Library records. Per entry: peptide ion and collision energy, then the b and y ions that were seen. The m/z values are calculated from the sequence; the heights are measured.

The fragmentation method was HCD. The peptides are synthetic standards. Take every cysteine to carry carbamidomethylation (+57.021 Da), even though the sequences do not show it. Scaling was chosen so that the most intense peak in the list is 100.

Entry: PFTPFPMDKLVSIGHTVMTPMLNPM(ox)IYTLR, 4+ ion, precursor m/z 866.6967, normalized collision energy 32
  mass: 175.119 rel: 9 assignment: y1
  mass: 245.128 rel: 27 assignment: b2
  mass: 288.203 rel: 3 assignment: y2
  mass: 346.176 rel: 29 assignment: b3
  mass: 389.251 rel: 7 assignment: y3
  mass: 406.720 rel: 2 assignment: y6(2+)
  mass: 443.229 rel: 2 assignment: b4
  mass: 455.247 rel: 100 assignment: y7(2+)
  mass: 512.268 rel: 7 assignment: y8(2+)
  mass: 552.314 rel: 19 assignment: y4
  mass: 587.802 rel: 2 assignment: b10(2+)
  mass: 590.297 rel: 11 assignment: b5
  mass: 590.308 rel: 11 assignment: b16(3+)
  mass: 664.335 rel: 2 assignment: y17(3+)
  mass: 665.398 rel: 29 assignment: y5
  mass: 667.011 rel: 2 assignment: b18(3+)
  mass: 682.857 rel: 4 assignment: y11(2+)
  mass: 700.693 rel: 2 assignment: b19(3+)
  mass: 733.044 rel: 2 assignment: b20(3+)
  mass: 733.381 rel: 10 assignment: y12(2+)
  mass: 812.433 rel: 12 assignment: y6
  mass: 834.434 rel: 4 assignment: b15(2+)
  mass: 844.456 rel: 2 assignment: y22(3+)
  mass: 884.958 rel: 6 assignment: b16(2+)
  mass: 909.486 rel: 55 assignment: y7
  mass: 926.479 rel: 8 assignment: y24(3+)
  mass: 933.417 rel: 3 assignment: b8
  mass: 934.492 rel: 8 assignment: b17(2+)
  mass: 971.491 rel: 3 assignment: b26(3+)
  mass: 1000.013 rel: 10 assignment: b18(2+)
  mass: 1023.529 rel: 15 assignment: y8
  mass: 1050.536 rel: 13 assignment: b19(2+)
  mass: 1052.541 rel: 2 assignment: y18(2+)
  mass: 1136.613 rel: 4 assignment: y9
  mass: 1164.583 rel: 12 assignment: b21(2+)
  mass: 1174.597 rel: 2 assignment: b10
  mass: 1221.125 rel: 4 assignment: b22(2+)
  mass: 1273.665 rel: 3 assignment: b11
  mass: 1278.147 rel: 5 assignment: b23(2+)

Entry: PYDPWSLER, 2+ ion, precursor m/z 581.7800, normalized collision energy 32
  mass: 175.119 rel: 13 assignment: y1
  mass: 261.123 rel: 19 assignment: b2
  mass: 304.162 rel: 7 assignment: y2
  mass: 345.682 rel: 1 assignment: y5(2+)
  mass: 376.150 rel: 55 assignment: b3
  mass: 394.208 rel: 13 assignment: y6(2+)
  mass: 417.246 rel: 3 assignment: y3
  mass: 451.722 rel: 3 assignment: y7(2+)
  mass: 473.203 rel: 1 assignment: b4
  mass: 504.278 rel: 10 assignment: y4
  mass: 690.357 rel: 8 assignment: y5
  mass: 787.410 rel: 100 assignment: y6
  mass: 902.437 rel: 34 assignment: y7
  mass: 1065.500 rel: 18 assignment: y8

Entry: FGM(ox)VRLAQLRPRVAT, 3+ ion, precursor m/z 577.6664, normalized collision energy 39
  mass: 120.066 rel: 56 assignment: y1
  mass: 191.103 rel: 16 assignment: y2
  mass: 205.097 rel: 72 assignment: b2
  mass: 304.155 rel: 3 assignment: b5(2+)
  mass: 350.217 rel: 9 assignment: y6(2+)
  mass: 352.133 rel: 13 assignment: b3
  mass: 406.759 rel: 7 assignment: y7(2+)
  mass: 446.272 rel: 10 assignment: y4
  mass: 470.788 rel: 9 assignment: y8(2+)
  mass: 506.307 rel: 36 assignment: y9(2+)
  mass: 543.325 rel: 100 assignment: y5
  mass: 562.849 rel: 73 assignment: y10(2+)
  mass: 699.426 rel: 9 assignment: y6
  mass: 792.462 rel: 8 assignment: y14(2+)
  mass: 919.482 rel: 4 assignment: b8

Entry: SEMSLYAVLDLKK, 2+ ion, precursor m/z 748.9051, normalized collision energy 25
  mass: 147.113 rel: 11 assignment: y1
  mass: 217.082 rel: 52 assignment: b2
  mass: 275.208 rel: 7 assignment: y2
  mass: 348.122 rel: 19 assignment: b3
  mass: 388.292 rel: 12 assignment: y3
  mass: 435.154 rel: 18 assignment: b4
  mass: 503.319 rel: 16 assignment: y4
  mass: 531.832 rel: 3 assignment: y9(2+)
  mass: 548.238 rel: 12 assignment: b5
  mass: 575.348 rel: 15 assignment: y10(2+)
  mass: 616.403 rel: 20 assignment: y5
  mass: 640.868 rel: 50 assignment: y11(2+)
  mass: 705.389 rel: 6 assignment: y12(2+)
  mass: 711.302 rel: 8 assignment: b6
  mass: 715.471 rel: 24 assignment: y6
  mass: 782.339 rel: 6 assignment: b7
  mass: 786.508 rel: 59 assignment: y7
  mass: 881.407 rel: 9 assignment: b8
  mass: 949.572 rel: 100 assignment: y8
  mass: 994.491 rel: 3 assignment: b9
  mass: 1062.656 rel: 26 assignment: y9
  mass: 1109.518 rel: 6 assignment: b10
  mass: 1149.688 rel: 42 assignment: y10
  mass: 1222.602 rel: 4 assignment: b11
  mass: 1280.728 rel: 21 assignment: y11
  mass: 1350.697 rel: 2 assignment: b12